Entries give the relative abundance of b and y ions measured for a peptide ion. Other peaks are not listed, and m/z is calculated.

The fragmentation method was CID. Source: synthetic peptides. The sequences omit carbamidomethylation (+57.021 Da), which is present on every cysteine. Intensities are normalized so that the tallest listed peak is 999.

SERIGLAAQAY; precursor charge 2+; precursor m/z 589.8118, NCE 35
182.08 (I=80) (y1),
217.08 (I=20) (b2),
253.12 (I=190) (y2),
364.21 (I=60) (b7^2),
373.18 (I=70) (b3),
381.18 (I=90) (y3),
399.73 (I=20) (b8^2),
452.21 (I=90) (y4),
463.76 (I=220) (b9^2),
481.77 (I=50) (y9^2),
486.27 (I=100) (b4),
499.27 (I=999) (b10^2),
523.25 (I=150) (y5),
543.29 (I=50) (b5),
546.30 (I=30) (y10^2),
636.34 (I=20) (y6),
656.37 (I=200) (b6),
693.36 (I=60) (y7),
727.41 (I=270) (b7),
798.45 (I=320) (b8),
806.44 (I=80) (y8),
926.51 (I=569) (b9),
962.54 (I=50) (y9),
997.54 (I=160) (b10)

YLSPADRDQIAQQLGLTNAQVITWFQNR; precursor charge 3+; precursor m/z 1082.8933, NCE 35
417.22 (I=110) (y3),
523.75 (I=10) (b9^2),
564.29 (I=529) (y4),
647.30 (I=30) (b6),
679.84 (I=40) (b12^2),
739.38 (I=20) (y12^2),
743.87 (I=60) (b13^2),
750.37 (I=599) (y5),
795.92 (I=60) (y13^2),
800.41 (I=140) (b14^2),
803.40 (I=20) (b7),
824.43 (I=20) (y14^2),
828.92 (I=100) (b15^2),
851.42 (I=999) (y6),
880.98 (I=70) (y15^2),
885.46 (I=230) (b16^2),
918.43 (I=90) (b8),
935.99 (I=210) (b17^2),
945.01 (I=60) (y16^2),
964.50 (I=759) (y7),
993.01 (I=130) (b18^2),
1009.03 (I=70) (y17^2),
1028.53 (I=370) (b19^2),
1044.55 (I=130) (y18^2),
1046.49 (I=100) (b9),
1063.57 (I=320) (y8),
1092.56 (I=30) (b20^2),
1101.09 (I=20) (y19^2),
1142.09 (I=599) (b21^2),
1159.57 (I=180) (b10),
1165.12 (I=30) (y20^2),
1191.63 (I=370) (y9),
1198.63 (I=619) (b22^2),
1222.64 (I=20) (y21^2),
1230.61 (I=110) (b11),
1249.16 (I=290) (b23^2),
1262.66 (I=220) (y10),
1300.69 (I=80) (y22^2),
1342.20 (I=519) (b24^2),
1358.67 (I=140) (b12),
1376.71 (I=260) (y11),
1393.72 (I=20) (y24^2),
1415.73 (I=150) (b25^2),
1442.25 (I=80) (y25^2),
1477.75 (I=280) (y12),
1479.76 (I=200) (b26^2),
1485.76 (I=80) (y26^2),
1486.73 (I=130) (b13),
1536.78 (I=60) (b27^2),
1590.84 (I=40) (y13),
1599.81 (I=120) (b14),
1647.86 (I=150) (y14),
1656.83 (I=30) (b15),
1760.94 (I=30) (y15),
1769.92 (I=50) (b16),
1870.97 (I=20) (b17),
1889.00 (I=20) (y16)

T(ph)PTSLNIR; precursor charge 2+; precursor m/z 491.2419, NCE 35
175.12 (I=260) (y1),
258.17 (I=30) (y4^2),
279.07 (I=639) (b2),
288.20 (I=280) (y2),
301.68 (I=40) (y5^2),
352.21 (I=300) (y6^2),
380.12 (I=70) (b3),
400.73 (I=130) (y7^2),
402.25 (I=240) (y3),
467.15 (I=160) (b4),
515.33 (I=310) (y4),
580.24 (I=70) (b5),
602.36 (I=390) (y5),
694.28 (I=110) (b6),
703.41 (I=999) (y6),
800.46 (I=30) (y7),
807.36 (I=110) (b7)

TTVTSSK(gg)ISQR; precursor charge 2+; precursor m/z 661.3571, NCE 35
203.10 (I=40) (b2),
302.17 (I=50) (b3),
303.18 (I=170) (y2),
373.22 (I=60) (y5^2),
390.21 (I=999) (y3),
403.22 (I=140) (b4),
410.21 (I=10) (b7^2),
416.74 (I=110) (y6^2),
460.25 (I=120) (y7^2),
490.25 (I=40) (b5),
503.29 (I=789) (y4),
510.78 (I=440) (y8^2),
560.31 (I=959) (y9^2),
574.30 (I=20) (b10^2),
577.28 (I=40) (b6),
610.83 (I=100) (y10^2),
745.43 (I=400) (y5),
819.42 (I=200) (b7),
832.46 (I=629) (y6),
919.50 (I=849) (y7),
932.50 (I=470) (b8),
1019.54 (I=110) (b9),
1020.54 (I=929) (y8),
1119.61 (I=170) (y9),
1147.60 (I=130) (b10)

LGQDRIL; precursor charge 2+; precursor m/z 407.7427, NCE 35
132.10 (I=200) (y1),
171.11 (I=250) (b2),
245.19 (I=80) (y2),
285.65 (I=70) (b5^2),
299.17 (I=170) (b3),
322.69 (I=999) (y5^2),
342.20 (I=579) (b6^2),
351.20 (I=450) (y6^2),
401.29 (I=190) (y3),
414.20 (I=50) (b4),
516.31 (I=769) (y4),
570.30 (I=270) (b5),
644.37 (I=609) (y5),
683.38 (I=689) (b6),
701.39 (I=899) (y6)

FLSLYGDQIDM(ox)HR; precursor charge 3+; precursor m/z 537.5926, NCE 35
261.16 (I=90) (b2),
348.19 (I=20) (b3),
408.20 (I=10) (y6^2),
494.22 (I=60) (y8^2),
575.75 (I=80) (y9^2),
632.29 (I=60) (y10^2),
675.81 (I=999) (y11^2),
732.35 (I=40) (y12^2)

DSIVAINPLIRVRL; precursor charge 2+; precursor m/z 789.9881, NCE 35
316.15 (I=36) (b3),
387.27 (I=18) (y3),
415.22 (I=18) (b4),
433.80 (I=18) (y7^2),
486.26 (I=36) (b5),
582.88 (I=36) (y10^2),
632.42 (I=36) (y11^2),
688.96 (I=36) (y12^2),
724.44 (I=164) (b13^2),
732.47 (I=999) (y13^2),
866.59 (I=36) (y7),
980.64 (I=36) (y8),
1093.72 (I=18) (y9),
1164.76 (I=18) (y10),
1192.70 (I=18) (b11)

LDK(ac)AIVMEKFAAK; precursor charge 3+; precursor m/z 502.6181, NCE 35
218.15 (I=10) (y2),
229.12 (I=70) (b2),
282.68 (I=20) (y5^2),
289.19 (I=10) (y3),
347.20 (I=30) (y6^2),
399.22 (I=130) (b3),
412.72 (I=120) (y7^2),
436.26 (I=70) (y4),
462.25 (I=160) (y8^2),
470.26 (I=80) (b4),
518.80 (I=80) (y9^2),
554.32 (I=370) (y10^2),
564.35 (I=50) (y5),
583.34 (I=100) (b5),
639.37 (I=989) (y11^2),
644.85 (I=20) (b11^2),
680.37 (I=10) (b12^2),
682.41 (I=70) (b6),
693.39 (I=90) (y6),
696.88 (I=999) (y12^2),
813.45 (I=10) (b7),
824.43 (I=120) (y7),
923.50 (I=60) (y8),
942.50 (I=10) (b8),
1036.59 (I=20) (y9),
1107.62 (I=10) (y10)

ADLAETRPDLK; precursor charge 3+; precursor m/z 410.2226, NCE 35
187.07 (I=160) (b2),
260.20 (I=210) (y2),
300.16 (I=70) (b3),
365.22 (I=130) (y6^2),
371.19 (I=40) (b4),
379.20 (I=50) (b7^2),
429.74 (I=360) (y7^2),
465.26 (I=460) (y8^2),
472.28 (I=30) (y4),
485.24 (I=110) (b9^2),
500.24 (I=30) (b5),
521.80 (I=999) (y9^2),
579.31 (I=130) (y10^2),
757.38 (I=20) (b7)

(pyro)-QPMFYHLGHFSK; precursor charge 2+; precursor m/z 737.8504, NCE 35
234.14 (I=100) (y2),
340.13 (I=569) (b3),
381.21 (I=270) (y3),
394.17 (I=20) (b6^2),
413.22 (I=130) (y7^2),
450.71 (I=10) (b7^2),
479.22 (I=10) (b8^2),
487.20 (I=320) (b4),
494.75 (I=130) (y8^2),
518.27 (I=150) (y4),
547.75 (I=420) (b9^2),
568.29 (I=240) (y9^2),
575.29 (I=769) (y5),
621.28 (I=220) (b10^2),
633.81 (I=350) (y10^2),
650.26 (I=160) (b5),
664.80 (I=579) (b11^2),
682.33 (I=60) (y11^2),
688.38 (I=669) (y6),
787.32 (I=889) (b6),
825.44 (I=999) (y7),
900.41 (I=559) (b7),
957.43 (I=300) (b8),
988.50 (I=579) (y8),
1094.49 (I=490) (b9),
1135.57 (I=50) (y9),
1241.56 (I=390) (b10),
1266.61 (I=30) (y10),
1328.59 (I=140) (b11)

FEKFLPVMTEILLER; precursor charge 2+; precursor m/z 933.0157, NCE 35
405.21 (I=40) (b3),
417.25 (I=10) (y3),
530.33 (I=20) (y4),
552.28 (I=140) (b4),
643.41 (I=20) (y5),
665.37 (I=390) (b5),
762.42 (I=20) (b6),
772.46 (I=20) (y6),
794.96 (I=200) (y13^2),
859.48 (I=20) (y14^2),
861.49 (I=30) (b7),
873.50 (I=50) (y7),
992.53 (I=20) (b8),
1004.54 (I=50) (y8),
1103.61 (I=20) (y9),
1200.67 (I=999) (y10),
1222.62 (I=10) (b10),
1313.75 (I=220) (y11),
1335.70 (I=10) (b11),
1448.79 (I=10) (b12),
1460.82 (I=100) (y12),
1690.91 (I=10) (b14)